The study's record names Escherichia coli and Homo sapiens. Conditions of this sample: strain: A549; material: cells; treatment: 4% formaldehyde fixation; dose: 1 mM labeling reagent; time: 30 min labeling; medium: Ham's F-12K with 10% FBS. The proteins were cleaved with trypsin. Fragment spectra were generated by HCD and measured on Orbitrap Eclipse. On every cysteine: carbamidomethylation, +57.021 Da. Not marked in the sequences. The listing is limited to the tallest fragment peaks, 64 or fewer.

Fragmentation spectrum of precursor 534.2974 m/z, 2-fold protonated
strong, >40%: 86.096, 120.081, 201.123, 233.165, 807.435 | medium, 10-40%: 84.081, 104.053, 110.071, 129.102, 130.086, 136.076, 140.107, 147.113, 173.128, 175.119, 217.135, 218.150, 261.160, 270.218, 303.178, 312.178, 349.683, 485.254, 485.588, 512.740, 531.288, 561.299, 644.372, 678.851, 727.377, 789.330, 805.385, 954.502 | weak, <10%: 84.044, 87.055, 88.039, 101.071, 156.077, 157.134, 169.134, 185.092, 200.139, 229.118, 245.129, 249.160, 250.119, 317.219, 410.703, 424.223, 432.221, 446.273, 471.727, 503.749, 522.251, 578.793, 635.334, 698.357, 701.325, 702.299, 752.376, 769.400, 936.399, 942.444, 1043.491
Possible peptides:
1) IFYIVEQR [secure, 99%]
Modifications: none | Molecular formula: C51H78N12O13 | Mass error: -0.8 ppm | Protein match: Histidine--tRNA ligase, mitochondrial (HARS2, P49590) | Residues: 390-397 | Organism: Homo sapiens
Annotated peaks:
* 84.044 = imm(E-H2O)
* 86.096 = imm(L/I)
* 101.071 = imm(Q)
* 120.081 = imm(F)
* 136.076 = imm(Y)
* 175.119 = y1
* 201.123 = internal-VE-CO
* 229.118 = internal-VE
* 233.165 = a2
* 261.160 = b2
* 303.178 = y2
* 424.223 = b3
* 432.221 = y3
* 531.288 = y4
* 644.372 = y5
* 807.435 = y6
* 954.502 = y7
Probably co-isolated: FPSLLTHNENMVAK (3+), giving y1 147.113, y2 218.150, b2 245.129, y3 317.219, y7 805.385, y8 942.444, y9 1043.491